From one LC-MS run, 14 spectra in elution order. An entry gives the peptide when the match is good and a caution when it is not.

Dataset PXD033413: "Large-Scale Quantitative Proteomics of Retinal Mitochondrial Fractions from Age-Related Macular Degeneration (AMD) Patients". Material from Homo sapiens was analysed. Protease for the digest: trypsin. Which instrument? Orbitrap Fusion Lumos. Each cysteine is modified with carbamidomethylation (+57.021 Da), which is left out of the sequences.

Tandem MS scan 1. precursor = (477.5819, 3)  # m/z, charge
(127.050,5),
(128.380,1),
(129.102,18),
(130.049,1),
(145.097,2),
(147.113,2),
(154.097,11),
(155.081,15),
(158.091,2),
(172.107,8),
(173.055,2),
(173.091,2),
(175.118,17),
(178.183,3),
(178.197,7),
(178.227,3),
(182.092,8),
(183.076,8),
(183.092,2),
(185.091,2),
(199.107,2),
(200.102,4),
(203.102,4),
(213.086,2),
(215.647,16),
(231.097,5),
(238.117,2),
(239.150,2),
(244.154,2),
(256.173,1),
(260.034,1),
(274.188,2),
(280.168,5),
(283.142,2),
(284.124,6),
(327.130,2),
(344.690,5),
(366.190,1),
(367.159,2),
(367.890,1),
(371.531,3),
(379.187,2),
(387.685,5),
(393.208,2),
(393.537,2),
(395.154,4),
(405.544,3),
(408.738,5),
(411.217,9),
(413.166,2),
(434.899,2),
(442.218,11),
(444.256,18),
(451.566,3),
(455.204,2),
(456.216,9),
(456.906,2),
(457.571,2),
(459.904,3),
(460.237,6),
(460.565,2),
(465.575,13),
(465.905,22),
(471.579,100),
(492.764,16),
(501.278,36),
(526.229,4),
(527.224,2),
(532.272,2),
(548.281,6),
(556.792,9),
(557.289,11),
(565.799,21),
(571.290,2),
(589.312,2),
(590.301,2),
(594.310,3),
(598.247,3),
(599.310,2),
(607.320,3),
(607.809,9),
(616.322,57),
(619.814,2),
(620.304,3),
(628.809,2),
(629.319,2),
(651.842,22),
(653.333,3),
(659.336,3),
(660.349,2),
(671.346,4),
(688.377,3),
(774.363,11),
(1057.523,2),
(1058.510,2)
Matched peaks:
* 175.118 = y(1)+ +R
* 215.647 = y(3)++ +VR
* 280.168 = y(4)++ +E
* 688.377 = y(5)+ +E
* 344.690 = y(5)++
* 408.738 = y(6)++ +K
* 444.256 = y(7)++ +A
* 501.278 = y(8)++ +N
* 565.799 = y(9)++ +E
* 616.322 = y(10)++ +T
* 411.217 = y(10)+++
* 651.842 = y(11)++ +A
* 434.899 = y(11)+++
* 200.102 = b(2)+ +QA
* 628.809 = b(11)++
* 158.091 = y(1)-NH3+
* 671.346 = y(5)-NH3+
* 492.764 = y(8)-NH3++
* 556.792 = y(9)-H2O++
* 557.289 = y(9)-NH3++
* 607.320 = y(10)-H2O++
* 607.809 = y(10)-NH3++
* 182.092 = b(2)-H2O+
* 183.076 = b(2)-NH3+
* 283.142 = b(3)-H2O+
* 284.124 = b(3)-NH3+
* 413.166 = b(4)-NH3+
* 526.229 = b(5)-H2O+
* 598.247 = b(6)-NH3+
* 619.814 = b(11)-H2O++
* 620.304 = b(11)-NH3++
* 172.107 = a(2)+
* 471.579 = parent-H2O+++
* 145.097 = internal AT-CO
* 155.081 = internal AT-H2O
* 173.091 = internal AT
* 203.102 = internal TE-CO
* 213.086 = internal TE-H2O
* 231.097 = internal TE
Rank 1: QATENAKEEVRR
Estimated probability: 99%

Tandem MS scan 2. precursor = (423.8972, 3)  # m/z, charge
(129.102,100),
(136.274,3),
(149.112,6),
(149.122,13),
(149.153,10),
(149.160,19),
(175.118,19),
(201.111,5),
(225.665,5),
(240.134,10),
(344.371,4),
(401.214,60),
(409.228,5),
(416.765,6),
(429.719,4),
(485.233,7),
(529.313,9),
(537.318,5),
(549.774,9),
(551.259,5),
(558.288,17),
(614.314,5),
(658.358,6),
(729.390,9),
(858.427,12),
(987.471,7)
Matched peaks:
* 175.118 = y(1)+ +R
* 401.214 = y(3)+ +EP
* 201.111 = y(3)++
* 529.313 = y(4)+ +K
* 658.358 = y(5)+ +E
Rank 1: LIQEQEKEPR
Estimated probability: 90%

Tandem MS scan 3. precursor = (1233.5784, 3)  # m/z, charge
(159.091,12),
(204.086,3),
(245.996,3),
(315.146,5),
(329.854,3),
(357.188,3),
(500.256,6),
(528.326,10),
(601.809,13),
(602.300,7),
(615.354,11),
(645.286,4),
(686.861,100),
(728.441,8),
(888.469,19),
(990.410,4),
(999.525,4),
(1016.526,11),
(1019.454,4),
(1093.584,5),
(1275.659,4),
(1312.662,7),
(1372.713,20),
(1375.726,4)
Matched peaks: nothing assigned
Rank 1: unassigned

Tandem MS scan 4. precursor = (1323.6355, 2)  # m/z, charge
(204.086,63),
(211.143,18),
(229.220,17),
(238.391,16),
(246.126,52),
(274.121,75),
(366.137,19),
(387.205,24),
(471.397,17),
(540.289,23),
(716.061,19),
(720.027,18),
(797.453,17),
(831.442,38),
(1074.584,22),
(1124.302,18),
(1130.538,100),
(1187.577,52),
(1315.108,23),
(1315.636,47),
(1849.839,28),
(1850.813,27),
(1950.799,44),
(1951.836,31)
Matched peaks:
* 540.289 = y(5)+
* 831.442 = y(7)+ +YK
* 1074.584 = y(9)+ +KD
* 1849.839 = y(16)+
* 1130.538 = y(20)++
* 274.121 = b(2)+ +CI
* 387.205 = b(3)+ +L
* 797.453 = b(7)+
* 1315.636 = y(11)-NH3+
* 246.126 = a(2)+
* 1315.108 = parent-NH3++
* 211.143 = internal LP
Rank 1: CILPLVTSGDEEEEKDYKGPNPR
Estimated probability: 90%

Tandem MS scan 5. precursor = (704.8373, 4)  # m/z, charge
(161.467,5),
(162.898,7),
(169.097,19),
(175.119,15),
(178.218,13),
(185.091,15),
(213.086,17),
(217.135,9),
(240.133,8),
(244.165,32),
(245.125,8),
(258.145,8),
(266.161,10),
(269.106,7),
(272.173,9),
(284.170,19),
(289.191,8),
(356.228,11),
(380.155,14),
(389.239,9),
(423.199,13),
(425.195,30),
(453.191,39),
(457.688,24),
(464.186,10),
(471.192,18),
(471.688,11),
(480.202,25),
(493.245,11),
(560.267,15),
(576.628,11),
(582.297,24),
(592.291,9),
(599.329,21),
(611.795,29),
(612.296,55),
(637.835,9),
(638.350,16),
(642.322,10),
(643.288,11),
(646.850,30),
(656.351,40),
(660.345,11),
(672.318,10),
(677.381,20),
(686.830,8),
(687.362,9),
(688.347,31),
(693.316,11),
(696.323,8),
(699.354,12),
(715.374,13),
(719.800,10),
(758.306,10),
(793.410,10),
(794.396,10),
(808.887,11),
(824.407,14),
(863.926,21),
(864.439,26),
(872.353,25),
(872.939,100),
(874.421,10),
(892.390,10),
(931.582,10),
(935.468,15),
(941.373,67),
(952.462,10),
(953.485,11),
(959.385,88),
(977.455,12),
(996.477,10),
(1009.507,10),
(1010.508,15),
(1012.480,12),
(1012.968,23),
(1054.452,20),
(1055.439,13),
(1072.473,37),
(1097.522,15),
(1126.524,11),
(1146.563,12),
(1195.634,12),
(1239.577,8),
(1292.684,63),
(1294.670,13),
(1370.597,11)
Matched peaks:
* 284.170 = y(2)+ +HK
* 599.329 = y(5)+ +PAF
* 656.351 = y(6)+ +G
* 793.410 = y(7)+ +H
* 864.439 = y(8)+ +A
* 935.468 = y(9)+ +A
* 1195.634 = y(11)+ +FL
* 1292.684 = y(12)+ +P
* 646.850 = y(12)++
* 715.374 = y(13)++ +H
* 824.407 = y(15)++ +SM
* 872.939 = y(16)++ +P
* 582.297 = y(16)+++
* 423.199 = b(4)+
* 643.288 = b(6)+ +GY
* 758.306 = b(7)+ +D
* 872.353 = b(8)+ +N
* 959.385 = b(9)+ +S
* 480.202 = b(9)++
* 1072.473 = b(10)+ +L
* 1012.480 = b(19)++
* 266.161 = y(2)-H2O+
* 863.926 = y(16)-H2O++
* 941.373 = b(9)-H2O+
* 471.192 = b(9)-H2O++
* 471.688 = b(9)-NH3++
* 1054.452 = b(10)-H2O+
* 1055.439 = b(10)-NH3+
* 258.145 = a(3)+
* 169.097 = internal PA
* 185.091 = internal PS
* 269.106 = internal MH
* 453.191 = internal PSMH
Rank 1: LGDHGYDNSLPSMHPFLAAHGPAFHK
Estimated probability: 99%

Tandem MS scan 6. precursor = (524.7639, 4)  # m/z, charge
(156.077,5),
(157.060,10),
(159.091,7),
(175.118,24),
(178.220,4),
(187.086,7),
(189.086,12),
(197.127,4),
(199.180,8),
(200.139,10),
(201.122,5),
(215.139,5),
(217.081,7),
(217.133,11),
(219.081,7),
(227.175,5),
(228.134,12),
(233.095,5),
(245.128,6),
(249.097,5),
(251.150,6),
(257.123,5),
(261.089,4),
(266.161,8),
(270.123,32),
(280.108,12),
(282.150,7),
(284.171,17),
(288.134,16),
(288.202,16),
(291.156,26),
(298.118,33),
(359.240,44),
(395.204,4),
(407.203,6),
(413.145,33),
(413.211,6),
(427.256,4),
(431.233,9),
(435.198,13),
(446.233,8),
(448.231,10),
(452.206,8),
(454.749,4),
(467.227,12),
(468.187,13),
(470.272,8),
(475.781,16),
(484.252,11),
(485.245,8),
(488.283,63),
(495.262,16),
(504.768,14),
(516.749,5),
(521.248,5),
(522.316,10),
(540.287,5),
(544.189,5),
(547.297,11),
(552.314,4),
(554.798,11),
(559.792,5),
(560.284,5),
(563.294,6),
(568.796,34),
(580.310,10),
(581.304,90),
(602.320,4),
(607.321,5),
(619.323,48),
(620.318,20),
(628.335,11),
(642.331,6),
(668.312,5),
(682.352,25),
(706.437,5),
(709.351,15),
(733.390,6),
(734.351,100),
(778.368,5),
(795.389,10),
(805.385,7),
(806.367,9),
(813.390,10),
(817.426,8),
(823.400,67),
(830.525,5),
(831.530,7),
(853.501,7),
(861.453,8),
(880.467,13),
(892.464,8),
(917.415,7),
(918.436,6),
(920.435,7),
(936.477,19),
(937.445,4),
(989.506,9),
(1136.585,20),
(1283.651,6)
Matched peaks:
* 284.171 = y(2)+ +HK
* 413.211 = y(3)+ +E
* 484.252 = y(4)+ +A
* 581.304 = y(5)+ +P
* 291.156 = y(5)++
* 682.352 = y(6)+ +T
* 813.390 = y(7)+ +M
* 407.203 = y(7)++
* 245.128 = b(2)+ +FP
* 668.312 = b(6)+
* 880.467 = b(8)+ +LV
* 504.768 = b(9)++ +Q
* 540.287 = b(10)++ +A
* 1136.585 = b(11)+ +G
* 568.796 = b(11)++
* 1283.651 = b(12)+ +F
* 642.331 = b(12)++
* 266.161 = y(2)-H2O+
* 395.204 = y(3)-H2O+
* 467.227 = y(4)-NH3+
* 563.294 = y(5)-H2O+
* 282.150 = y(5)-H2O++
* 795.389 = y(7)-H2O+
* 559.792 = b(11)-H2O++
* 560.284 = b(11)-NH3++
* 217.133 = a(2)+
* 257.123 = internal QAG
* 435.198 = internal PAEH
* 521.248 = internal PSAQH
Rank 1: FPSAQHLVQAGFMTPAEHK
Estimated probability: 99%
Likely co-fragmented peptide: EWDMEALR/2 at m/z 525.24, with y(1)+ 175.118, y(2)+ 288.202, y(3)+ 359.240, y(4)+ 488.283, y(5)+ 619.323, y(6)+ 734.351, y(7)+ 920.435

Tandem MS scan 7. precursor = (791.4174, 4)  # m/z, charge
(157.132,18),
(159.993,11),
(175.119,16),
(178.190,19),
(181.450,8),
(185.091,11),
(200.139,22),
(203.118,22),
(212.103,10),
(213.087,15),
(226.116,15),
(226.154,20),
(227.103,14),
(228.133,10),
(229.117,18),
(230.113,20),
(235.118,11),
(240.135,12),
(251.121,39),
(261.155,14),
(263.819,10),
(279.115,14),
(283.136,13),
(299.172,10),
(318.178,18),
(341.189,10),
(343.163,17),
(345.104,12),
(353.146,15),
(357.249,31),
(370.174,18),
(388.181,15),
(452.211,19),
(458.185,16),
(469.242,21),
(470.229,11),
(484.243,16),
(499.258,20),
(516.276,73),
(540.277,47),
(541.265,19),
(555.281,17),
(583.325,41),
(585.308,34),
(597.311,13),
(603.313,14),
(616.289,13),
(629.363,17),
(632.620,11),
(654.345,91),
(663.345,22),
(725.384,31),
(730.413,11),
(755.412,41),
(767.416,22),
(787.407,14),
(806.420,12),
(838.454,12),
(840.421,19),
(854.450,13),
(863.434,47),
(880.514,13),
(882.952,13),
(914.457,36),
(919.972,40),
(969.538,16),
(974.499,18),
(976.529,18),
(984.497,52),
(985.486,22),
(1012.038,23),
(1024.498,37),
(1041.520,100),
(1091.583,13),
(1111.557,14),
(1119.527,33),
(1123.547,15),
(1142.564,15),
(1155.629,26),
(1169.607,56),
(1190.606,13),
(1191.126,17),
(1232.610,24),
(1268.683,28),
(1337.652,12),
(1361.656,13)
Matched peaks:
* 261.155 = y(2)+ +NK
* 318.178 = y(3)+ +G
* 516.276 = y(5)+ +PT
* 629.363 = y(6)+ +L
* 984.497 = y(9)+ +PEE
* 1169.607 = y(11)+ +KG
* 585.308 = y(11)++
* 1268.683 = y(12)+ +V
* 863.434 = y(16)++
* 919.972 = y(17)++ +L
* 976.529 = y(18)++ +I
* 1012.038 = y(19)++ +A
* 1190.606 = y(22)++ +EEV
* 230.113 = b(2)+ +QT
* 388.181 = b(4)+ +AS
* 1041.520 = b(10)+
* 484.243 = y(9)-NH3++
* 212.103 = b(2)-H2O+
* 213.087 = b(2)-NH3+
* 283.136 = b(3)-H2O+
* 370.174 = b(4)-H2O+
* 469.242 = b(5)-H2O+
* 470.229 = b(5)-NH3+
* 540.277 = b(6)-H2O+
* 541.265 = b(6)-NH3+
* 1024.498 = b(10)-NH3+
* 1123.547 = b(11)-NH3+
* 597.311 = b(12)-H2O++
* 654.345 = b(13)-NH3++
* 200.139 = internal NL-CO
* 226.154 = internal PK
* 227.103 = internal PE
* 228.133 = internal NL
* 229.117 = internal EV
* 343.163 = internal DNL
* 345.104 = internal DDN
* 458.185 = internal LDDN
Rank 1: QTASVAPKEEVAILDDNLVKGPEELPTGNK
Estimated probability: 99%

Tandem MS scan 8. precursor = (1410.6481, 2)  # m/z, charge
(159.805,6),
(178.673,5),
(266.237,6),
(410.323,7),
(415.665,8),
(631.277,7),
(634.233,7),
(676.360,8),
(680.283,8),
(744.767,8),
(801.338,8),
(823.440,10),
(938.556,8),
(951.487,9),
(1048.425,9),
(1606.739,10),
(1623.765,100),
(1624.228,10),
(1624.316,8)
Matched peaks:
* 676.360 = y(6)+
* 951.487 = y(8)+ +QF
* 1623.765 = y(14)+
* 680.283 = b(6)+
* 1606.739 = y(14)-NH3+
Rank 1: TFTTNDSDTTIPMDESLQFNSSLQK
Estimated probability: 60%
Next best: other, probability 40%

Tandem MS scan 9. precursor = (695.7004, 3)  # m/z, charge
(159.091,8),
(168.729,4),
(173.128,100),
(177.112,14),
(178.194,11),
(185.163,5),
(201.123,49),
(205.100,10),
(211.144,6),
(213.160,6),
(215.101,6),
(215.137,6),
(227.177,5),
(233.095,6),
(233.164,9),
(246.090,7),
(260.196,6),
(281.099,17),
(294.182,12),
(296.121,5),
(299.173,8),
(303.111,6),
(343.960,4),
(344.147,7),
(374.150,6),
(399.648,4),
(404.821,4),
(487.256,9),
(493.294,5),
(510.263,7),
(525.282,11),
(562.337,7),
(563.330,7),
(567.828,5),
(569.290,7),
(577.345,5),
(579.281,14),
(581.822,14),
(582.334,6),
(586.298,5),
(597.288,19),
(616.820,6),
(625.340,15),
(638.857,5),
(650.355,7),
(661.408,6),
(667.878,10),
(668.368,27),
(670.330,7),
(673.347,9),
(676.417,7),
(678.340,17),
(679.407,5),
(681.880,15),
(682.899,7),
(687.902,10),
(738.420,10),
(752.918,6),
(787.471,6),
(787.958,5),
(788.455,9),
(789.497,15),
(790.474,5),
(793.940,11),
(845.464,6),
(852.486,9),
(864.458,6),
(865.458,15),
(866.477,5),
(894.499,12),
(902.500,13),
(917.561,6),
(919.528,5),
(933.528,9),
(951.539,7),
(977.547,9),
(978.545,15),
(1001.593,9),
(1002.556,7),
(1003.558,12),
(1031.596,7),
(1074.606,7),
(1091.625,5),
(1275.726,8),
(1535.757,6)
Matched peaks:
* 281.099 = y(2)+ +MM
* 586.298 = y(10)++
* 650.355 = y(11)++ +K
* 201.123 = b(2)+ +TV
* 625.340 = b(12)++
* 681.880 = b(13)++ +I
* 738.420 = b(14)++ +I
* 787.958 = b(15)++ +V
* 852.486 = b(16)++ +E
* 670.330 = b(7)-NH3+
* 616.820 = b(12)-NH3++
* 894.499 = b(17)-NH3++
* 173.128 = a(2)+
* 303.111 = internal MNG
* 374.150 = internal MNGA
* 562.337 = internal PTHII
* 661.408 = internal PTHIIV
Rank 1: TVMNGALVKPTHIIVETMM
Estimated probability: 99%

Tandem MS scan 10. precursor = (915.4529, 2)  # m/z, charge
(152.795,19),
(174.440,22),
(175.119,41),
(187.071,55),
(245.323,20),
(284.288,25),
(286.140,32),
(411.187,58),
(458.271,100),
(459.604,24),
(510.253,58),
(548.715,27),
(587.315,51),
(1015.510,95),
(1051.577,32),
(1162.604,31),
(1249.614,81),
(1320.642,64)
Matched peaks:
* 175.119 = y(1)+ +R
* 458.271 = y(4)+ +PSV
* 587.315 = y(5)+ +E
* 1015.510 = y(10)+
* 1249.614 = y(12)+ +SF
* 1320.642 = y(13)+ +A
* 411.187 = b(4)+
* 510.253 = b(5)+ +V
* 187.071 = internal GE
* 286.140 = internal GEV
Rank 1: (pyro)-QLGEVASFGGSNIEPSVR
Estimated probability: 90%

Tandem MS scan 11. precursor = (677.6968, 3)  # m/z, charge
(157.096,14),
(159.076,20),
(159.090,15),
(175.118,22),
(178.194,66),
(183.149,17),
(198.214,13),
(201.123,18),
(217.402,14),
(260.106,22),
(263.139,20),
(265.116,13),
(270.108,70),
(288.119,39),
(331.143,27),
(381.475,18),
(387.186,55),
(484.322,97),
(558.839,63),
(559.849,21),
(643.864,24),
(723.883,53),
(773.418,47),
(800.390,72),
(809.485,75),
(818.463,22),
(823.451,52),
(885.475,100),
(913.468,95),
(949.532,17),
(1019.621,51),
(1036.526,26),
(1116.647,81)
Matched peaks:
* 818.463 = y(7)+
* 643.864 = y(12)++
* 723.883 = y(13)++ +C
* 773.418 = y(14)++ +V
* 159.076 = b(2)+ +GT
* 288.119 = b(3)+ +E
* 387.186 = b(4)+ +V
* 270.108 = b(3)-H2O+
* 331.143 = internal VCA
Rank 1: GTEVVVCAVNALAHHVLNK
Estimated probability: 90%

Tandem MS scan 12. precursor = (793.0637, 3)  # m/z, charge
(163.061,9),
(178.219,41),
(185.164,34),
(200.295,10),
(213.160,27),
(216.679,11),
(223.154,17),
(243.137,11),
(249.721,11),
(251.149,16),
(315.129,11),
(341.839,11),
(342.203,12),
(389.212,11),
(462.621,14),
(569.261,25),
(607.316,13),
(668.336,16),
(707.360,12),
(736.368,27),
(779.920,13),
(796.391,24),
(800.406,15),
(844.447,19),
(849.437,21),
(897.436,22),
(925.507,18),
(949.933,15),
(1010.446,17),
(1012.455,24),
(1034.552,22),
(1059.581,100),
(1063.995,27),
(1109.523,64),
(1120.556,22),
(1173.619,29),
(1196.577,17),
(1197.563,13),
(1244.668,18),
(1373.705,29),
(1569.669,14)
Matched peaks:
* 569.261 = y(5)+
* 668.336 = y(6)+ +V
* 796.391 = y(8)+ +GA
* 897.436 = y(9)+ +T
* 1012.455 = y(10)+ +D
* 1109.523 = y(11)+ +P
* 1196.577 = y(12)+ +S
* 1034.552 = b(9)+
Rank 1: KPSTFNLFVFSPDTGAVSGSYR
Estimated probability: 90%
Likely co-fragmented peptide: IVEANPLLEAFGNAK/2 at m/z 793.43, with b(2)+ 213.160, y(4)+ 389.212, y(6)+ 607.316, y(8)+ 849.437, y(10)+ 1059.581, y(11)+ 1173.619, y(13)+ 1373.705

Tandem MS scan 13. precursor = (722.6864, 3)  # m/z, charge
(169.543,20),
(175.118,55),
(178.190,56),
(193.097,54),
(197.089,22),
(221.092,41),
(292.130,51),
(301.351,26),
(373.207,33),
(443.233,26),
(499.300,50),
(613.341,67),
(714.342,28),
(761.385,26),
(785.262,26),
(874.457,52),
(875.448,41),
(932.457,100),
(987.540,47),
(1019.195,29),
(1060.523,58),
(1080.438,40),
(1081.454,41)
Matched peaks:
* 175.118 = y(1)+ +R
* 761.385 = y(6)+
* 874.457 = y(7)+ +I
* 987.540 = y(8)+ +I
* 1080.438 = b(10)+
Rank 1: DHVEVCPDAGVIIEELSQR
Estimated probability: 90%
Likely co-fragmented peptide: GYAVNVFDIQQGFDNPQVR/3 at m/z 723.02, with b(2)+ 221.092, b(3)+ 292.130, y(4)+ 499.300, y(5)+ 613.341, y(8)+ 932.457

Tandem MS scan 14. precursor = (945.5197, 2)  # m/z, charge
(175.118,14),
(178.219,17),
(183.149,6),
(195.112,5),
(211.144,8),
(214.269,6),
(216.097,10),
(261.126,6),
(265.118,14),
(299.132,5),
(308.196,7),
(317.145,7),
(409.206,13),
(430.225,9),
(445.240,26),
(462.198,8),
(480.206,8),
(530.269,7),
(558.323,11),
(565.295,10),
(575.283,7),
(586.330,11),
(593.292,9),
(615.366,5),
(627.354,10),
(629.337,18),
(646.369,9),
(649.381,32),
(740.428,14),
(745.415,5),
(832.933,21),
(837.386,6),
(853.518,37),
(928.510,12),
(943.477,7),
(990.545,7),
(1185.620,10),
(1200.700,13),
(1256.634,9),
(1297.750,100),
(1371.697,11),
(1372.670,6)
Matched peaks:
* 445.240 = y(5)+
* 558.323 = y(6)+ +L
* 1200.700 = y(12)+
* 1297.750 = y(13)+ +P
* 649.381 = y(13)++
* 265.118 = b(2)+ +YT
* 480.206 = b(4)+ +SQ
* 593.292 = b(5)+ +L
* 462.198 = b(4)-H2O+
* 575.283 = b(5)-H2O+
* 565.295 = a(5)+
* 183.149 = internal LP-CO
* 195.112 = internal PP
* 211.144 = internal LP
* 216.097 = internal SQ
* 299.132 = internal PSGG
* 308.196 = internal LPP
* 317.145 = internal TSQ
Rank 1: YTSQLPPLTAFILPSGGK
Estimated probability: 90%